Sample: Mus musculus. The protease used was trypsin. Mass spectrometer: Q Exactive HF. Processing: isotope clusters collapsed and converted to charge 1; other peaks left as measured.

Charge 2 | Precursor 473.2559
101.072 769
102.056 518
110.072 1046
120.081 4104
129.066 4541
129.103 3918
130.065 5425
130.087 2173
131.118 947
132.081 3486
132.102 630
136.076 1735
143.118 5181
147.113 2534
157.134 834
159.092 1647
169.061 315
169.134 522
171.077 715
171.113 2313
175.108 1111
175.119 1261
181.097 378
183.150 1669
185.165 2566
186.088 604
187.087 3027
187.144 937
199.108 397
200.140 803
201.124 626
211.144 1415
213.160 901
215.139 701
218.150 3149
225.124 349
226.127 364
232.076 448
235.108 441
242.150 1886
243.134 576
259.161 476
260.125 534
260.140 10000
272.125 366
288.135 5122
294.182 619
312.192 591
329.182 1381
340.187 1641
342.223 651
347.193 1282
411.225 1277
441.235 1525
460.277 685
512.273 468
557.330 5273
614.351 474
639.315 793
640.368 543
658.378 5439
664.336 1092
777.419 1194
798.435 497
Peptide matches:
1. TWTPLEAK (confident, 99%)
Molecular formula: C44H68N10O13 | Precursor mass error: +0.5 ppm | Matched intensity: 47% | Bonds covered: 6 of 7 | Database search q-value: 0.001 | Organism: Mus musculus | Measured neutral mass: 944.497 Da | Cleavage: one end was not made by the enzyme | Residues the ladder does not order: T1-W2
What each peak is: {"102.056": "imm. E", "129.103": "y1-18", "130.087": "y1-17", "147.113": "y1", "159.092": "imm. W", "200.140": "y2-18", "201.124": "y2-17", "218.150": "y2", "260.140": "a2", "288.135": "b2", "294.182": "internal TPL-18", "312.192": "internal TPL", "329.182": "y3-18", "340.187": "internal PLE", "347.193": "y3", "411.225": "internal PLEA", "441.235": "internal TPLE", "460.277": "y4", "557.330": "y5", "640.368": "y6-18", "658.378": "y6"}